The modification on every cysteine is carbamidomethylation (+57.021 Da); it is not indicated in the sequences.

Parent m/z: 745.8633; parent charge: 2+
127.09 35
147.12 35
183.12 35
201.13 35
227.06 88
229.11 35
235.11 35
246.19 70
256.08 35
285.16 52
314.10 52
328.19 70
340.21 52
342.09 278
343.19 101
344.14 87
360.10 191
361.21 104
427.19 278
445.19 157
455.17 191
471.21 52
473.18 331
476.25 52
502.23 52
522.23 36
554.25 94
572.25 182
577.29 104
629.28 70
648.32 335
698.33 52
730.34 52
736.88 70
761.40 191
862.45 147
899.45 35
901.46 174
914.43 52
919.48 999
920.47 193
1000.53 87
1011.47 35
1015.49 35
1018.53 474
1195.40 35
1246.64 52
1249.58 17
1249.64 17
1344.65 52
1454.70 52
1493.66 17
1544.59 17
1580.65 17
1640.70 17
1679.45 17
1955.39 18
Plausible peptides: {"EDDIVGTLATDDVK": "near certain, 99%"}
Modified residues: none; Chemical formula: C62H103N15O27; Calculated mass: 1489.7148 Da; Precursor mass error: -1.8 ppm; Order not shown by the fragments: E1-D2, V13-K14
Fragment matches:
y9: 919.48
y10: 1018.53
y6: 648.32
b4: 473.18
b3-H2O: 342.09
b4-H2O: 455.17
b3: 360.10
y7: 761.40
b5: 572.25
y9-H2O: 901.46
y8: 862.45
y3: 361.21
y5: 577.29
b5-H2O: 554.25
b2-H2O: 227.06
y10-H2O: 1000.53
y2: 246.19
b6: 629.28
b7: 730.34
b9: 914.43
y12: 1246.64
y13-NH3: 1344.65
b10: 1015.49

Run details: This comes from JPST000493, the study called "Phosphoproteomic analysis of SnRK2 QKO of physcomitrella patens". For digestion, trypsin was used. Run on TripleTOF 5600.